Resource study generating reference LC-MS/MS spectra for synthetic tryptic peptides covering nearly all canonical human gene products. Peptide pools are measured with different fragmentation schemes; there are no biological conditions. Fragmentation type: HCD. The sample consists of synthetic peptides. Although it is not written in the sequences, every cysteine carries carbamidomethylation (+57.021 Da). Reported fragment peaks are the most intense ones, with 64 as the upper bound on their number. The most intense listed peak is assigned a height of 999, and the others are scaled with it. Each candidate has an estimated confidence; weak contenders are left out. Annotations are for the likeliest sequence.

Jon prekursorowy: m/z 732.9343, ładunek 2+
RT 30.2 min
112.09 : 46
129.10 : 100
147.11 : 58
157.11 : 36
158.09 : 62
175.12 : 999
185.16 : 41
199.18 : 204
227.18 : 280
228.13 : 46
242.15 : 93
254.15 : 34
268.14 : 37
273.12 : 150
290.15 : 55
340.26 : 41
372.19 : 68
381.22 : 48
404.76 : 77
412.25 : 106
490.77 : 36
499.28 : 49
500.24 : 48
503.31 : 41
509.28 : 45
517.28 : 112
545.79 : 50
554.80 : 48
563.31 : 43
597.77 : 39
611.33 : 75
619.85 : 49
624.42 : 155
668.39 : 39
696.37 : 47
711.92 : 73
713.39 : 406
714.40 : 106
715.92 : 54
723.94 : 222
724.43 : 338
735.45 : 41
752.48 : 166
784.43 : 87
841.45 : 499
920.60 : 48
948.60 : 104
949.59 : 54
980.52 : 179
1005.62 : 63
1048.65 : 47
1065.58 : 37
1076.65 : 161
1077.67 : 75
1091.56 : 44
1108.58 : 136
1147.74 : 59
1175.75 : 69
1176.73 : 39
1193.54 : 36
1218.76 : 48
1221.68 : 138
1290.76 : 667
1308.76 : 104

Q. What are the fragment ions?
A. 175.12: y1, 1290.76: b13, 841.45: y9, 713.39: y7, 724.43: p-NH3 2+, 227.18: b2, 723.94: p-H2O 2+, 199.18: a2, 980.52: y10-NH3, 752.48: b7, 1076.65: b11, 624.42: b5, 273.12: y2-NH3, 1221.68: y12-NH3, 1108.58: y11-NH3, 517.28: y5, 948.60: b9, 242.15: internal-LQ, 784.43: y8, 372.19: y3-NH3, 1005.62: b10, 158.09: y1-NH3, 290.15: y2, 499.28: y10 2+, 619.85: y12 2+, 920.60: a9, 554.80: y11-NH3 2+, 500.24: y5-NH3, 696.37: y7-NH3, 228.13: internal-VGA, 112.09: imm(R-NH3), 563.31: y11 2+, 503.31: b10 2+, 340.26: b3, 735.45: b7-NH3, 490.77: y10-NH3 2+, 157.11: y1-H2O, 254.15: internal-PVG

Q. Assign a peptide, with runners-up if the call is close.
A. LLLQRGAPVGAVDR (almost certain, 99%)

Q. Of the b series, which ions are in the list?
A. b2, b3, b5, b7, b9, b10, b11 and b13.

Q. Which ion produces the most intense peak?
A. It is y1 at m/z 175.12: the last residue (R), charge 1+.

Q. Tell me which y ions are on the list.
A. y1, y2, y5, y7, y8, y9, y10, y11 and y12.